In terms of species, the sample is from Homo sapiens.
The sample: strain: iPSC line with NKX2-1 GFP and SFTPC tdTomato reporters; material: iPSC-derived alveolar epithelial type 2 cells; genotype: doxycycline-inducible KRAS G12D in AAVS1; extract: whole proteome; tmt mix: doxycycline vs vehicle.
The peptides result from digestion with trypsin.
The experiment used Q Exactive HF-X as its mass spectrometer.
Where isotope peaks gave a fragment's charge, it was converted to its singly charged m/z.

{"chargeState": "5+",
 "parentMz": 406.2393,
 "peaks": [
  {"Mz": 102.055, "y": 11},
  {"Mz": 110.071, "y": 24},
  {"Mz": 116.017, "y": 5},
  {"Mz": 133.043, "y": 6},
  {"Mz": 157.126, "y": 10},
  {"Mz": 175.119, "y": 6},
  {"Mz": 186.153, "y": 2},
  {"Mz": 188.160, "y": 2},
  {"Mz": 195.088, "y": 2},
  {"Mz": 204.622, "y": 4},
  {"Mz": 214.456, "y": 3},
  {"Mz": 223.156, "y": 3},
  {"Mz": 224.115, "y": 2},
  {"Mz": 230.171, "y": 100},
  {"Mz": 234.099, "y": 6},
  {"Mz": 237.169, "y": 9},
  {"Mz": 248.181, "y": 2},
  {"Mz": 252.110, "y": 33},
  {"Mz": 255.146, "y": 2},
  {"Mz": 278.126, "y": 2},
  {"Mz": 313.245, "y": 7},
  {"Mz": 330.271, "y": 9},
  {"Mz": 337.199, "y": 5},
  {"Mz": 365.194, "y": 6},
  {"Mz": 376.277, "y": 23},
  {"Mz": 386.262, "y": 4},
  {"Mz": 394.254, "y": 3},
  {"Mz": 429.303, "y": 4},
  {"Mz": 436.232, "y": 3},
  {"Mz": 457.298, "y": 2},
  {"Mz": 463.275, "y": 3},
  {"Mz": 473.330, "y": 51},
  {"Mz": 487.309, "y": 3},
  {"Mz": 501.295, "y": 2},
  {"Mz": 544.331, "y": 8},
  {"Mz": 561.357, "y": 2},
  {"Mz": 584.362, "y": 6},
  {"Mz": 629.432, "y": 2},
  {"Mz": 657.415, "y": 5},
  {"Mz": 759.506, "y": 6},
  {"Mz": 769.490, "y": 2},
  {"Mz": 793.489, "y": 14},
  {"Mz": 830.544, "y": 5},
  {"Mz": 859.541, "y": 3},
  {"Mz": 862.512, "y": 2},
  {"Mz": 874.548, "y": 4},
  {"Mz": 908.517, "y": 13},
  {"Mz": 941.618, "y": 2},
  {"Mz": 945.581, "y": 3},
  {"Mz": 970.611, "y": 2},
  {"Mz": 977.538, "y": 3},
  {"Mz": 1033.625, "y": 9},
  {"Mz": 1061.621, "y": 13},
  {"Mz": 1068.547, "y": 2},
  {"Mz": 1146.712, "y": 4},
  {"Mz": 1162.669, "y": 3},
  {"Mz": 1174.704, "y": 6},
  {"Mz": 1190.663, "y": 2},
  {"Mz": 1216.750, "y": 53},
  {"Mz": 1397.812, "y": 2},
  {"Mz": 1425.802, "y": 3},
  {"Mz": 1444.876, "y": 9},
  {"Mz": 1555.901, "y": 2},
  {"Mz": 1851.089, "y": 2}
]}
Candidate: GGHIAK[TMT6plex]DC[Carbamidomethyl]K[TMT6plex]EPK[TMT6plex]
Match probability: 99%
Precursor mass error: -0.0 ppm
Observed mass: 2026.160 Da
Ion assignments:
102.055 immonium E
110.071 immonium H
133.043 immonium C(cam)
224.115 a3
230.171 cleaved tag
234.099 b3-18
237.169 y2(2+)
252.110 b3
337.199 a4
365.194 b4
376.277 y1
436.232 b5
473.330 y2
544.331 int. AK[TMT6plex]D
584.362 y3-18
657.415 int. IAK[TMT6plex]D
793.489 b6
908.517 b7
941.618 y4-18
1068.547 b8
1397.812 a9
1425.802 b9